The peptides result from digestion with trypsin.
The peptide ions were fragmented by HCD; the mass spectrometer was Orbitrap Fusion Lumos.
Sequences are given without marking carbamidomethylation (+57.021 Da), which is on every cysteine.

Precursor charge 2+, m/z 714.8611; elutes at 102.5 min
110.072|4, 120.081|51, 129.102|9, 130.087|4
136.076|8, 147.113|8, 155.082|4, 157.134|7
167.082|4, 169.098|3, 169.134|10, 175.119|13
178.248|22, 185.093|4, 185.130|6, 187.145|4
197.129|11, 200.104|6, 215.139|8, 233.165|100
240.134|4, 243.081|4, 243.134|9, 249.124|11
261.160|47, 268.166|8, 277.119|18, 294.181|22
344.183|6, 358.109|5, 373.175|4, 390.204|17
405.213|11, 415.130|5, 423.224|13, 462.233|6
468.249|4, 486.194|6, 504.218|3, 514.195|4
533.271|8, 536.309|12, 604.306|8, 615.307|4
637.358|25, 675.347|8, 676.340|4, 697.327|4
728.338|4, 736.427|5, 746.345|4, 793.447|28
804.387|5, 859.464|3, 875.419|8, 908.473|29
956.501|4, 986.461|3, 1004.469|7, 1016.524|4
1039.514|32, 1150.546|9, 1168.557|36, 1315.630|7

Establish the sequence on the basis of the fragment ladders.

With m/z 714.8611 and charge 2+, the precursor has a neutral mass of 1427.708 Da.

y ions read from the C-terminal end; the starting point is water plus a proton (19.018):
y1 147.113: +128.095 = K
y2 294.181: +147.068 = F
y3 423.224: +129.043 = E
y4 536.309: +113.085 = L/I
y5 637.358: +101.049 = T
y6 736.427: +99.069 = V
y7 793.447: +57.020 = G
y8 908.473: +115.026 = D
y9 1039.514: +131.041 = M
y10 1168.557: +129.043 = E
y11 1315.630: +147.073 = F
Gap between the last y ion and the whole peptide (MH+): 113.08 = L/I

The b series goes from the N-terminus, and its starting value is a proton (1.007):
b2 261.160: +260.153 = possibly F + L/I (order not shown)
b3 390.204: +129.044 = E

Calculated mass 1427.701 Da; matched peptide LFEMDGVTLEFK. The masses do not tell L from I, so that choice is not read from the ladders.

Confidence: high
Assignments: 233.165 = a2, 120.081 = imm. F, 261.160 = b2, 1168.557 = y10, 1039.514 = y9, 908.473 = y8, 793.447 = y7, 637.358 = y5, 294.181 = y2, 277.119 = internal FE, 390.204 = b3, 423.224 = y3, 536.309 = y4, 197.129 = internal TL-H2O, 249.124 = internal FE-CO, 405.213 = y3-H2O, 129.102 = y1-H2O, 243.134 = internal LE, 1150.546 = y10-H2O, 147.113 = y1, 215.139 = internal TL, 1315.630 = y11, 344.183 = internal TLE, 736.427 = y6, 130.087 = y1-NH3, 187.145 = internal TL-CO, 373.175 = internal DGVT